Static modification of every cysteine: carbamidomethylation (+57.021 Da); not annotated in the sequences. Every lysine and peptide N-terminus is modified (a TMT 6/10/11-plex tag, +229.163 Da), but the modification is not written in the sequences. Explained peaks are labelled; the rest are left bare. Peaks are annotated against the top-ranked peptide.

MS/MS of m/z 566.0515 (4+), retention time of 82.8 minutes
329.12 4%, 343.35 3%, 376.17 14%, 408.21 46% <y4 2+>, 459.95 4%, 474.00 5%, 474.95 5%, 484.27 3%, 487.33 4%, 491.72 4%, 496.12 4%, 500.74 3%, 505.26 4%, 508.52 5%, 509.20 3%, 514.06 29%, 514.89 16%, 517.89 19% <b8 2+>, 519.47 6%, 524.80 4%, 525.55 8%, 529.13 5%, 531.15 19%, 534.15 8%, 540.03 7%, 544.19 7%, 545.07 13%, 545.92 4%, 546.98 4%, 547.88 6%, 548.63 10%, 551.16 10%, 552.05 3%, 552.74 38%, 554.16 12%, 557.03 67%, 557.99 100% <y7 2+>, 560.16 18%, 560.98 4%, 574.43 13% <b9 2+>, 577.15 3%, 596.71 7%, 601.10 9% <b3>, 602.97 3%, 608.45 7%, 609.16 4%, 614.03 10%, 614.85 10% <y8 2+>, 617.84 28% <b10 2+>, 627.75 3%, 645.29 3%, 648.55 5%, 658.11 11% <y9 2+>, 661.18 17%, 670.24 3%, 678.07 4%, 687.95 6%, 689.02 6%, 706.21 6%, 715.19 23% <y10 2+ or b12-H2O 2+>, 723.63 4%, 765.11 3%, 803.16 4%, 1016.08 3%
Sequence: EELSSGDSLSPDPWKR (0.99)
Modified residues: only the fixed ones
Elemental formula: C93[13C]8H159N23[15N]2O33
Mass error: +1.2 ppm
Explained intensity: 36%
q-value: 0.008
From protein: Afadin (Afdn, Q9QZQ1)
Protein positions: 1501-1516
Taxon: Mus musculus
Measured neutral mass: 2260.177 Da
Residues the ladder does not order: E1-L3, S4-D7, P11-D12, P13-R16

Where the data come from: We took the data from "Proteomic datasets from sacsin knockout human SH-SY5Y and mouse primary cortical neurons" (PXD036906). Source organism: Mus musculus. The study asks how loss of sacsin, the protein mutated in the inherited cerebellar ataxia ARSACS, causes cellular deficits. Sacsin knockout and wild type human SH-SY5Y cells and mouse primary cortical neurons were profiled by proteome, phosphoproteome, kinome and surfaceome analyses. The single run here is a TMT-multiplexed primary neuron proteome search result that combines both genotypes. The proteins were cleaved with trypsin. Precursor fragmentation: CID. Low-resolution MS/MS; allow 0.5 m/z on fragment masses.